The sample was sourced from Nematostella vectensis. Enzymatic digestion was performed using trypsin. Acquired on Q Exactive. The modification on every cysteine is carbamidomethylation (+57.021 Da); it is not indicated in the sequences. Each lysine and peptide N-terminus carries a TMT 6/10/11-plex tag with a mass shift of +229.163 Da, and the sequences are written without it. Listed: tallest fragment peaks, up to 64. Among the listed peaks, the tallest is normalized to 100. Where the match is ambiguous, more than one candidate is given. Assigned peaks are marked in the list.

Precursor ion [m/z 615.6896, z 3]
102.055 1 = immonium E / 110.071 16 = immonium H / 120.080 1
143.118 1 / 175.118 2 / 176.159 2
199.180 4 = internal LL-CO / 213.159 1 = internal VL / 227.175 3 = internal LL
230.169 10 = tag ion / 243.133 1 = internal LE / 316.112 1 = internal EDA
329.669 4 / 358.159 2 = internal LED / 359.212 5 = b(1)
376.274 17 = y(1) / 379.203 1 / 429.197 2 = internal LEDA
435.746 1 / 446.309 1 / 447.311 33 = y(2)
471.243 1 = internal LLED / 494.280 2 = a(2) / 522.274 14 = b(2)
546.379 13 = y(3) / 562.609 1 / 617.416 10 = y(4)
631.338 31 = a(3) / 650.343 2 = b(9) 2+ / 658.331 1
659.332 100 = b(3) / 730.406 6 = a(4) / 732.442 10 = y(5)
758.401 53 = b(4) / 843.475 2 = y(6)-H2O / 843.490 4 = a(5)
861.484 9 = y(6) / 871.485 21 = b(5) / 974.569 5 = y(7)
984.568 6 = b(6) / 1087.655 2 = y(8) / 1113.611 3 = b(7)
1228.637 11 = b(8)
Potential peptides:
- EYHVLLEDAVAK [99%]
Calculated mass: 1844.0449 Da
Error: +1.1 ppm
Backbone bonds with an ion: 11 of 11
Source protein: Fibronectin type-III domain-containing protein (NEMVEDRAFT_v1g242265, A7S1W3)